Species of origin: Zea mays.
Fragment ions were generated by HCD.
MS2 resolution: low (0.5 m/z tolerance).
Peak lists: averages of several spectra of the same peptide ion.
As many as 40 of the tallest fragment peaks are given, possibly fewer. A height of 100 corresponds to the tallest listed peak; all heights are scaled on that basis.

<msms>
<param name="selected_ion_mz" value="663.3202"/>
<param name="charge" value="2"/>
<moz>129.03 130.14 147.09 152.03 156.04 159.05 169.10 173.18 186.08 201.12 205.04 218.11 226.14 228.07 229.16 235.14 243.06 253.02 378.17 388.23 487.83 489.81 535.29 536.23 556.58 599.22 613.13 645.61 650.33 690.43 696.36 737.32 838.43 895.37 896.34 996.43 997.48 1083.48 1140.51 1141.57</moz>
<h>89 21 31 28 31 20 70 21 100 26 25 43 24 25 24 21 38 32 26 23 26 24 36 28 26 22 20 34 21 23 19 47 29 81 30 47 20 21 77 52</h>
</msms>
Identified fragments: 129.03 is y1-H2O+ | 147.09 is y1+ | 169.10 is b2-NH3+ | 186.08 is b2+ | 201.12 is y2-NH3+ | 218.11 is y2+ | 226.14 is b3-NH3+ | 243.06 is b3+ | 388.23 is y4+ | 489.81 is y10-H2O++ | 535.29 is y5+ | 650.33 is y6+ | 737.32 is y7+ | 838.43 is y8+ | 895.37 is y9+ | 896.34 is y9+ M+1 | 996.43 is y10+ | 997.48 is y10+ M+1 | 1083.48 is y11+ | 1140.51 is y12+ | 1141.57 is y12+ M+1
Interpretation: GQGSTGTSDFAVAK
Confidence in the match: 0.99
Modifications: none; Calculated mass: 1324.6259 Da; Bonds covered: 11 of 13; Order taken from the database: G1-Q2, A11-V12